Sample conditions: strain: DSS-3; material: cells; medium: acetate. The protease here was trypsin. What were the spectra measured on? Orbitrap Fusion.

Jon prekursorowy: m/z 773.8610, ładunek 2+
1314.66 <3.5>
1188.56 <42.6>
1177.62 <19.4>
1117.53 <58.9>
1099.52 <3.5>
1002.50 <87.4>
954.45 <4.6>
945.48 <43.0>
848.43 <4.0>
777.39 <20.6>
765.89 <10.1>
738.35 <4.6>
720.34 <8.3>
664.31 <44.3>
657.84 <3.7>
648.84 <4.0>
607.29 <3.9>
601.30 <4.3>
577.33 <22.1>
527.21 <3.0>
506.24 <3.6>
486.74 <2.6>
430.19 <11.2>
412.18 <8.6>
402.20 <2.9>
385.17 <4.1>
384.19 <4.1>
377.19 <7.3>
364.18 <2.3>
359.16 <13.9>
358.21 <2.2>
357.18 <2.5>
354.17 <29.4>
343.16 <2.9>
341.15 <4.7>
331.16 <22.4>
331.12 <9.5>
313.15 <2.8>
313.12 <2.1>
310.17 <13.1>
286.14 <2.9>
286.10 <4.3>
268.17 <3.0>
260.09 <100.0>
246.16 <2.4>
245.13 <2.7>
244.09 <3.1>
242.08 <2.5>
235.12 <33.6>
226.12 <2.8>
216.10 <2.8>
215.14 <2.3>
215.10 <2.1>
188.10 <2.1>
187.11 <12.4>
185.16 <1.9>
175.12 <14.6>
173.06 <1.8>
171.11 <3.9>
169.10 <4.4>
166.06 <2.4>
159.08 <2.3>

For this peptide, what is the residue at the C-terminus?
Arginine, i.e. R.

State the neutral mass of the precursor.
Result 1545.707 Da; calc: (m/z − 1.00728) × 2.

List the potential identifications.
{"SGDVADGPALGTEMAR": "near certain"}

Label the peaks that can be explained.
- internal GT, 159.08
- internal PA, 169.10
- internal VA, 171.11
- internal GD, 173.06
- y1, 175.12
- internal DV-CO, 187.11
- internal DV, 215.10
- internal GPA, 226.12
- b3-H2O, 242.08
- internal ADG, 244.09
- y2, 246.16
- b3, 260.09
- internal DVA, 286.14
- a4, 331.16
- b4-H2O, 341.15
- internal GDVA, 343.16
- b4, 359.16
- y3, 377.19
- b5-H2O, 412.18
- b5, 430.19
- y4, 506.24
- b6-H2O, 527.21
- y5, 607.29
- y6, 664.31
- y7, 777.39
- y8, 848.43
- y9, 945.48
- y10, 1002.50
- y11-H2O, 1099.52
- y11, 1117.53
- y12, 1188.56